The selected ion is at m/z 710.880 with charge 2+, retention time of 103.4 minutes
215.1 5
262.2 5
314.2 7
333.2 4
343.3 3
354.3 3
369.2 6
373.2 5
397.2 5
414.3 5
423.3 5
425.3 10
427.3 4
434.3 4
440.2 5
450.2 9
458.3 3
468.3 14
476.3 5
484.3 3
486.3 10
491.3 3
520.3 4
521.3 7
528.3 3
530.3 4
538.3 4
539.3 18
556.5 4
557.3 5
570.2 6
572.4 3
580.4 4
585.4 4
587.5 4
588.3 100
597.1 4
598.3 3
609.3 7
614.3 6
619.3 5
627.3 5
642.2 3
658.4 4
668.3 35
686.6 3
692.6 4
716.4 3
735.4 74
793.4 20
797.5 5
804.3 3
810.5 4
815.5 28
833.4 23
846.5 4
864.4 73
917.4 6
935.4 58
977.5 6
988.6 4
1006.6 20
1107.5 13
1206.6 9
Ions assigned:
ion	m/z
y2 +SR	262.2
y3 +A	333.2
y4 +T	434.3
y5 +G	491.3
y6 +P	588.3
y7 +F	735.4
y8 +E	864.4
y9 +A	935.4
y10 +A	1006.6
y11 +T	1107.5
y12 +V	1206.6
b2 +TI	215.1
b3 +V	314.2
b5 +TA	486.3
b6 +A	557.3
b8 +EF	833.4
y6-H2O	570.2
y8-H2O	846.5
y9-H2O	917.4
b4-H2O	397.2
b6-H2O	539.3
b7-H2O	668.3
b8-H2O	815.5
a5	458.3
a7	658.4
b5-H2O or y9++	468.3
Possible peptides: {"TIVTAAEFPGTASR": "99%"}
Mods: none
Formula: C62H101N17O21
Intensity explained: 74%
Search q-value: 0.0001
Neutral mass: 1419.745 Da
Residues whose order the peaks leave open: T1-I2, S13-R14

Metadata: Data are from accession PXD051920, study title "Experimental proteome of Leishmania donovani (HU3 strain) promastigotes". Sample origin: Leishmania donovani. Recorded for this sample: strain: HU3; material: promastigote cells; time: mid-logarithmic growth phase; medium: RPMI with 10% fetal bovine serum and hemin. The proteins were cleaved with trypsin. The measurements were made on LTQ Orbitrap Velos. Fragment m/z values are accurate only to about 0.5.